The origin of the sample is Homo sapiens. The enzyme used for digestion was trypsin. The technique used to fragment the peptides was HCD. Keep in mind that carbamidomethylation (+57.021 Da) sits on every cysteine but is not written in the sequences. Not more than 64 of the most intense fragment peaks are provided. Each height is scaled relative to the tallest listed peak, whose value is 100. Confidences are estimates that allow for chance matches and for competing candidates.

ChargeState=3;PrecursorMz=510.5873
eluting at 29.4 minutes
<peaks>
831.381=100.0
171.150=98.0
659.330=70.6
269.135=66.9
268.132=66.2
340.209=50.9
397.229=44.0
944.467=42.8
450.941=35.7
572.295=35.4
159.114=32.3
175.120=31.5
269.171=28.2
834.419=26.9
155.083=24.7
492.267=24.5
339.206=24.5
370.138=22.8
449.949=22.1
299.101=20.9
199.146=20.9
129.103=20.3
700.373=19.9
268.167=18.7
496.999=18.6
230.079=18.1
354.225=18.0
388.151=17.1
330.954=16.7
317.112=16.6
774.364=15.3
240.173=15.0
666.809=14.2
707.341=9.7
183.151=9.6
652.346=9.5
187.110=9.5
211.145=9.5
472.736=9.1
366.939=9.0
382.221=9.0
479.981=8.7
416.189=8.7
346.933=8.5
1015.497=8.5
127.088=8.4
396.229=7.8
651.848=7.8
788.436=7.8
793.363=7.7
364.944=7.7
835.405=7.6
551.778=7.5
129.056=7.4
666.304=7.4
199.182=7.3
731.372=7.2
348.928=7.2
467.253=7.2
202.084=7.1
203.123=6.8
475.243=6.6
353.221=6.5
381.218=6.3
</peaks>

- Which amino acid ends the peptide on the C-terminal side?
  Arginine, i.e. R.

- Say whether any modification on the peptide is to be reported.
  Yes - deamidation on N9.

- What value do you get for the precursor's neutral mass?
  1528.740 Da [(m/z − 1.00728) × 3].

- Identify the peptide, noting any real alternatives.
  1. VVDNSALGN[Deamidated]SPYHR (very strong, 99%)

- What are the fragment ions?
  {"a2": 171.150, "y1": 175.120, "b2": 199.146, "int. DNS-18": 299.101, "int. DNS": 317.112, "int. DNSA": 388.151, "y7^2": 416.189, "y8^2": 472.736, "y3": 475.243, "y10^2": 551.778, "y4": 572.295, "y5": 659.330, "y12^2": 666.304, "y13-17^2": 707.341, "y6": 774.364, "y7": 831.381, "y8": 944.467, "y9": 1015.497}

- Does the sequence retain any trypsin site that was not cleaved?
  No missed sites.

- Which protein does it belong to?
  Large ribosomal subunit protein uL14m (MRPL14, Q6P1L8), residues 40 to 53.

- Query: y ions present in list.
  y1, y3, y4, y5, y6, y7, y8, y9, y10 and y12.

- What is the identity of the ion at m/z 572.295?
  That's y4 at m/z 572.295, in other words the last 4 residues (PYHR), charge 1+.